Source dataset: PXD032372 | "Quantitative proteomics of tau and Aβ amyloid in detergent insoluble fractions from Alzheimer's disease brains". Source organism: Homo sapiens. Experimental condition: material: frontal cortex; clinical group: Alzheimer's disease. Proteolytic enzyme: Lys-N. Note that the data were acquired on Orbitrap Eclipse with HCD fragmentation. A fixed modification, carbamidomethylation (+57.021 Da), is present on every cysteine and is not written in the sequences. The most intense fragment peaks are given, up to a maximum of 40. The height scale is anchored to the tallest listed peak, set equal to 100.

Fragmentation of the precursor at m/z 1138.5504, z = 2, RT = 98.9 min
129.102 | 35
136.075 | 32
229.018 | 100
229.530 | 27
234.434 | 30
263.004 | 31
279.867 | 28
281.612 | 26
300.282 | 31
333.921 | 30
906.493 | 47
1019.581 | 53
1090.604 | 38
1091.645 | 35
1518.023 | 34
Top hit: KTISLTDFLAEDGGTGGGSTYVS, 60%
Neutral mass: 2275.086 Da
Fragment matches:
129.102 | 35 ?
136.075 | 32 imm(Y)
229.018 | 100 ?
229.530 | 27 ?
234.434 | 30 ?
263.004 | 31 ?
279.867 | 28 ?
281.612 | 26 ?
300.282 | 31 ?
333.921 | 30 ?
906.493 | 47 b8
1019.581 | 53 b9
1090.604 | 38 b10
1091.645 | 35 ?
1518.023 | 34 ?